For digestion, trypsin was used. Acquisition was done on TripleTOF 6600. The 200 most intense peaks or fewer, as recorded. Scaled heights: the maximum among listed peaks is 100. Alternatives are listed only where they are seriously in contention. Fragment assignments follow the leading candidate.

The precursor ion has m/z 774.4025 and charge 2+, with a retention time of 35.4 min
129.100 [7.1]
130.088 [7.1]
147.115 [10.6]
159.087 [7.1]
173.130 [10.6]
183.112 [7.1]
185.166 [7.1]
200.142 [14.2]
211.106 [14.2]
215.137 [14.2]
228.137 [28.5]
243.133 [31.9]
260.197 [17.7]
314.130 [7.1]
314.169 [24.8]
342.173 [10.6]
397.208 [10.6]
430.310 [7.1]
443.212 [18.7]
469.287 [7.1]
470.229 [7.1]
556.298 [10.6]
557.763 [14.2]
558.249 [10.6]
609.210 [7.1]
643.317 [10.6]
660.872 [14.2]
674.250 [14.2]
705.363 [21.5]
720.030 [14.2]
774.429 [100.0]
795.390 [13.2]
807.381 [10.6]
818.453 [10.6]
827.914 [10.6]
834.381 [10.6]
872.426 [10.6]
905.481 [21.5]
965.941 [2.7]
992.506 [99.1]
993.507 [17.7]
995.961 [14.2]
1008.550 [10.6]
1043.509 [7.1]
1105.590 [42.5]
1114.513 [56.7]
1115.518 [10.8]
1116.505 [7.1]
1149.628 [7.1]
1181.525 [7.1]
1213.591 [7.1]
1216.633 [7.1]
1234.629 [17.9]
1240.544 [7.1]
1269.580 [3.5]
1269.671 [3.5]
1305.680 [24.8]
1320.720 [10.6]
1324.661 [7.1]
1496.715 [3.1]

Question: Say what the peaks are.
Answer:
130.088	y1-NH3
147.115	y1
215.137	a2
243.133	b2
260.197	y2
314.169	b3
430.310	y4
443.212	b4
556.298	b5
643.317	b6
705.363	y6
818.453	y7
905.481	y8
992.506	y9
993.507	y9 isotope
1105.590	y10
1216.633	y11-H2O
1234.629	y11
1305.680	y12

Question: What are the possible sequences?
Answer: IEAELSSIC(+57.02)DGILK - almost certain